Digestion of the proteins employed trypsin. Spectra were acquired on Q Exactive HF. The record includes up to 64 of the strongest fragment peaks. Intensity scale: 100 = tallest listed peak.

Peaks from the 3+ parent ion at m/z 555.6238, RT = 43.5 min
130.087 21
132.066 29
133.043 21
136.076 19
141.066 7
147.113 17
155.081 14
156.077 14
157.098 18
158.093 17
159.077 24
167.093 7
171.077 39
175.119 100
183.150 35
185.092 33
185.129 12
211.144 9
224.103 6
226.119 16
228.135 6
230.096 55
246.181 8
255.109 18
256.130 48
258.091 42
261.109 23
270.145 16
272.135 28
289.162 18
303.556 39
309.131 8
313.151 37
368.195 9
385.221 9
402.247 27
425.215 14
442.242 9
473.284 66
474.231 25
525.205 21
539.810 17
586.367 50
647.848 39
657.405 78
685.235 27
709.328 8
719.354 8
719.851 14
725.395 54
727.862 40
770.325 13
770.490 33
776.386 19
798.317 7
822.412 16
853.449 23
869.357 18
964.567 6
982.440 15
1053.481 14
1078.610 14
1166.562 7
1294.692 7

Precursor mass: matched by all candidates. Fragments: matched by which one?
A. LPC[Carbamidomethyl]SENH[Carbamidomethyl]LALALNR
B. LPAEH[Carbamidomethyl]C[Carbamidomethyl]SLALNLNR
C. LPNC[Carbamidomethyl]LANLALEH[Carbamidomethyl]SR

Option A, LPC[Carbamidomethyl]SENH[Carbamidomethyl]LALALNR.

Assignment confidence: 90%
Fragment ions: 133.043 -> imm(C(cam)) | 158.093 -> y1-NH3 | 175.119 -> y1 | 183.150 -> a2 | 185.129 -> int(LA) | 211.144 -> b2 | 228.135 -> int(LN) | 230.096 -> int(PC[Carbamidomethyl]-CO) | 258.091 -> int(PC[Carbamidomethyl]) | 272.135 -> y2-NH3 | 289.162 -> y2 | 309.131 -> int(NH[Carbamidomethyl]) | 385.221 -> y3-NH3 | 402.247 -> y3 | 473.284 -> y4 | 525.205 -> int(SENH[Carbamidomethyl]) | 539.810 -> y9++ | 586.367 -> y5 | 647.848 -> y11++ | 657.405 -> y6 | 719.354 -> y12-NH3++ | 727.862 -> y12++ | 770.490 -> y7 | 776.386 -> y13++ | 964.567 -> y8 | 1078.610 -> y9 | 1294.692 -> y11